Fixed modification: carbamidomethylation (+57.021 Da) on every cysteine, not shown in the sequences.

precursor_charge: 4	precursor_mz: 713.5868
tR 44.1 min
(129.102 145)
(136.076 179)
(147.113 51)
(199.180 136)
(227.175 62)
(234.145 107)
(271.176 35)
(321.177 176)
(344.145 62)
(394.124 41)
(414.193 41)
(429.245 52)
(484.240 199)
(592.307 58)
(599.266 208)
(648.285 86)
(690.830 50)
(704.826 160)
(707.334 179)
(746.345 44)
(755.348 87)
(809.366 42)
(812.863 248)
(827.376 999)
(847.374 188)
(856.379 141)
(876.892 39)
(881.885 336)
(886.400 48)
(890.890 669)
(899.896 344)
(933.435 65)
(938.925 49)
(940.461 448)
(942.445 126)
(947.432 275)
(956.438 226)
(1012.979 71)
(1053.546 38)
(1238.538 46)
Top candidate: KAASAYDYGSSHGLTDSSLLLDDYSSK
Posterior probability: 99%
Mass error: -0.5 ppm
Matched intensity: 89%
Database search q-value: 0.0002
From protein: Myomesin-1 (MYOM1, P52179)
Protein positions: 85-111
Taxon: Homo sapiens
Observed mass: 2850.318 Da
Order taken from the database: K1-A3, S4-A5, Y8-H12, L21-D22
Ion assignments:
(129.102 145) <y1-H2O+>
(136.076 179) <imm(Y)>
(147.113 51) <y1+>
(199.180 136) <LL-CO internal>
(227.175 62) <LL internal>
(234.145 107) <y2+>
(271.176 35) <b3+>
(321.177 176) <y3+>
(344.145 62) <LDD internal>
(394.124 41) <DDY internal>
(414.193 41) <y7++>
(429.245 52) <b5+>
(484.240 199) <y4+>
(592.307 58) <b6+>
(599.266 208) <y5+>
(648.285 86) <b13++>
(690.830 50) <unknown>
(704.826 160) <b14++>
(707.334 179) <b7+>
(746.345 44) <b15-H2O++>
(755.348 87) <b15++>
(809.366 42) <y7-H2O+>
(812.863 248) <b16++>
(827.376 999) <y7+>
(847.374 188) <b17-H2O++>
(856.379 141) <b17++>
(876.892 39) <unknown>
(881.885 336) <unknown>
(886.400 48) <unknown>
(890.890 669) <b18-H2O++>
(899.896 344) <b18++>
(933.435 65) <unknown>
(938.925 49) <unknown>
(940.461 448) <y8+>
(942.445 126) <unknown>
(947.432 275) <b19-H2O++>
(956.438 226) <b19++>
(1012.979 71) <b20++>
(1053.546 38) <y9+>
(1238.538 46) <b12+>

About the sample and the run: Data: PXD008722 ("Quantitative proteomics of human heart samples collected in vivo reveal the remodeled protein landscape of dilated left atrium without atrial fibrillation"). Species: Homo sapiens. Sample conditions: material: right atrium biopsy; clinical group: mitral valve regurgitation; fraction: 1. Digestion enzyme: trypsin. The peptide ions were fragmented by HCD; the mass spectrometer was Q Exactive.